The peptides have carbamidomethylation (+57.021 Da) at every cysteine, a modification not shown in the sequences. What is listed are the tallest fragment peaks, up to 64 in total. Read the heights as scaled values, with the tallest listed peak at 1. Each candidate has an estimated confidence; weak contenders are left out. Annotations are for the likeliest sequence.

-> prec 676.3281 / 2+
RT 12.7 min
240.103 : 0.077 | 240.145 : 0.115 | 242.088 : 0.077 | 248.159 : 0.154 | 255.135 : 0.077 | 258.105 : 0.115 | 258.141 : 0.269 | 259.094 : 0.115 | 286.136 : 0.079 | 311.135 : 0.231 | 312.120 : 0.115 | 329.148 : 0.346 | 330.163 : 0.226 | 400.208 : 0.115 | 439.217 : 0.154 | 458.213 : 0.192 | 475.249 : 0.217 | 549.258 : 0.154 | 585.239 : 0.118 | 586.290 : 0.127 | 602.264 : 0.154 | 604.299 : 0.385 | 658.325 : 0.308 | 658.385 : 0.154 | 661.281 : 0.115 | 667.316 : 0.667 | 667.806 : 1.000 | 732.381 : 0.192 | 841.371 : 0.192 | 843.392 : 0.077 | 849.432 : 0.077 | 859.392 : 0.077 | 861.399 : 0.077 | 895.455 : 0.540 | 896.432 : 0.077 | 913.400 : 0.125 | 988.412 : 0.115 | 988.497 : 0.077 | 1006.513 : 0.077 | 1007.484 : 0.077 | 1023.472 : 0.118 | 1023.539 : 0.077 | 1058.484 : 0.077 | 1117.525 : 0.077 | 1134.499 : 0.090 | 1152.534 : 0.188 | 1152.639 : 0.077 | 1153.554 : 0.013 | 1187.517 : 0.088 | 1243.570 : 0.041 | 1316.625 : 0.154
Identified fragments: 475.249 -> y_4 | 604.299 -> y_5 | 732.381 -> y_6 | 895.455 -> y_7 | 1152.534 -> y_9 | 329.148 -> b_3 | 258.141 -> y_2-H2O | 330.163 -> y_3-NH3 | 586.290 -> y_5-H2O | 439.217 -> y_7-H2O++ | 311.135 -> b_3-H2O | 312.120 -> b_3-NH3 | 602.264 -> b_5-H2O | 859.392 -> b_7-H2O | 1058.484 -> b_9-H2O | 1187.517 -> b_10-H2O | 667.316 -> prec-H2O++ | 667.806 -> prec-NH3++
ID: QAEQYKEQAEK (99%)
Molecular formula: C57H90N16O22 | Precursor mass error: +0.1 ppm | Intensity explained: 59% | Bond coverage: 6 of 10 | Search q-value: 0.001 | Neutral mass: 1350.642 Da

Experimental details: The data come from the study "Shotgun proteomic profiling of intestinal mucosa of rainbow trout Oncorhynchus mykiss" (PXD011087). The sample analysed here came from Oncorhynchus mykiss. Rainbow trout were bath-exposed to Yersinia ruckeri biotype 1 (CSF007-82) or biotype 2 (A7959-11), or mock-exposed to sterile broth, and the posterior intestinal mucosa was sampled to profile proteome changes. Pools of three fish form three biological replicates per group; these runs are the information-dependent acquisition runs at 3 days post exposure. The sample: material: posterior intestinal mucosa; treatment: Yersinia ruckeri biotype 1 (CSF007-82) bath exposure; time: 3 days post exposure; extract: FASP tryptic digest. Peptides were produced with trypsin as the protease. Source instrument: TripleTOF 5600.